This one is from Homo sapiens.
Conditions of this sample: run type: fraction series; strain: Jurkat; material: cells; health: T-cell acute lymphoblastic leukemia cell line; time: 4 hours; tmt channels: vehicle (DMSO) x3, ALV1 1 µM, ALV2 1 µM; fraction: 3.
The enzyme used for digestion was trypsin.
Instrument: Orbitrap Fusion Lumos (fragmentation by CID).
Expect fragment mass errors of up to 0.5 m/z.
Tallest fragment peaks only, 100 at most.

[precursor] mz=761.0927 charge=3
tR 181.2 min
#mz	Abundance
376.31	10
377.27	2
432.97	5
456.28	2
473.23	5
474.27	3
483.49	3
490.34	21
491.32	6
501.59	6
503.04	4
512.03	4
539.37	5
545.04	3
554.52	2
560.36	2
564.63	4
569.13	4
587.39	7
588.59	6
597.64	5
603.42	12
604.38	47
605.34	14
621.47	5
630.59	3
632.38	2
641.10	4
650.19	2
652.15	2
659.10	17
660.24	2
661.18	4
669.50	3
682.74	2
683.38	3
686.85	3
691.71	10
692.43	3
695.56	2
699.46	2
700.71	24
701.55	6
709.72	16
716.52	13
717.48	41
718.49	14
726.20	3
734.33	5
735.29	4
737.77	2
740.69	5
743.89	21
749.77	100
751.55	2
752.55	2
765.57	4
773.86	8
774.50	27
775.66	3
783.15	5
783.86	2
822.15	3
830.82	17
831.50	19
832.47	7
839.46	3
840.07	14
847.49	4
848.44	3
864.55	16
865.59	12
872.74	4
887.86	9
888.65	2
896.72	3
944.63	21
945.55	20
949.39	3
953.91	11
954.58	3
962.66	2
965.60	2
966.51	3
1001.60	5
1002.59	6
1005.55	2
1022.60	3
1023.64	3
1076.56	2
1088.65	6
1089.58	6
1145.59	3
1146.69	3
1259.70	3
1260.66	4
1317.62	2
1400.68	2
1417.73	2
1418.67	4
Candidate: (+229.16)-PYIIDLGSGNGTFLNNK(+229.16) [0.99]
Modified residues: a TMT 6/10/11-plex tag on the N-terminus and a TMT 6/10/11-plex tag on K17
Elemental formula: C98[13C]8H167N23[15N]2O30
Error: +1.9 ppm
Explained intensity: 42%
Cleavages seen: 13 of 16
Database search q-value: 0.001
Precursor neutral mass: 2280.256 Da
Annotated peaks:
y3	604.38
y4	717.48
y2 or b2	490.34
b6	944.63
b5	831.50
b11^2	659.10
b12^2	709.72
y5	864.55
y4 M+1	718.49
y3 M+1	605.34
b4	716.52
b3	603.42
b16^2	953.91
y1	376.31
b13-H2O^2	773.86
b5 M+1	832.47
y3-NH3	587.39
b8	1088.65
b7	1001.60
y5-NH3	847.49
y7	1022.60
y11^2	669.50
b9	1145.59
b10	1259.70
y7-NH3	1005.55
y6	965.60
b12	1417.73
y1 M+1	377.27
y4-H2O	699.46